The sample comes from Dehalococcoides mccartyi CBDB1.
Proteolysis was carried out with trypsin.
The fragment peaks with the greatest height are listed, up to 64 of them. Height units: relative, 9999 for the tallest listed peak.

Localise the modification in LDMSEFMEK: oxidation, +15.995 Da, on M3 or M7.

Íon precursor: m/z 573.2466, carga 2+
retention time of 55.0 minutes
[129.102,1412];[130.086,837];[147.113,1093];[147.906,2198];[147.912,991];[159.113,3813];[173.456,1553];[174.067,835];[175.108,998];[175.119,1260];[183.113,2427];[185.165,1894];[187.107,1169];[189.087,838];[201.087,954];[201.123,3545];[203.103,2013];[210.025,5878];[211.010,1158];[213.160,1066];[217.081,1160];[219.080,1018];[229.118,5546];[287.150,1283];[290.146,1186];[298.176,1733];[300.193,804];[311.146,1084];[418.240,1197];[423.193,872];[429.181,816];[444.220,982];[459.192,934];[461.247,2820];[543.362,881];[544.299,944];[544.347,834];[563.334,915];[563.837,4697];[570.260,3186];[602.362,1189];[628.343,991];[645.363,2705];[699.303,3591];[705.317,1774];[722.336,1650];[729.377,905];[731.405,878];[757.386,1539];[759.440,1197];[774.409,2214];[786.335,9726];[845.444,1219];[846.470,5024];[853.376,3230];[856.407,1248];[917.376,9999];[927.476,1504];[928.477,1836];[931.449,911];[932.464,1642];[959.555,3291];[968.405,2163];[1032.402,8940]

Localized to M7: LDMSEFM[Oxidation]EK. Looking at y(4) at 570.260, y(5) at 699.303 and y(6) at 786.335, the match is with M7, not with M3.

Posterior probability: 99%
Interpreted peaks: 917.376 is y(7), 786.335 is y(6), 1032.402 is y(8), 229.118 is b(2), 699.303 is y(5), 201.123 is a(2), 853.376 is y(7)-CH4SO, 570.260 is y(4), 968.405 is y(8)-CH4SO, 722.336 is y(6)-CH4SO, 129.102 is y(1)-H2O, 147.113 is y(1), 459.192 is y(7)^2, 423.193 is y(3), 130.086 is y(1)-NH3, 429.181 is b(4)-H2O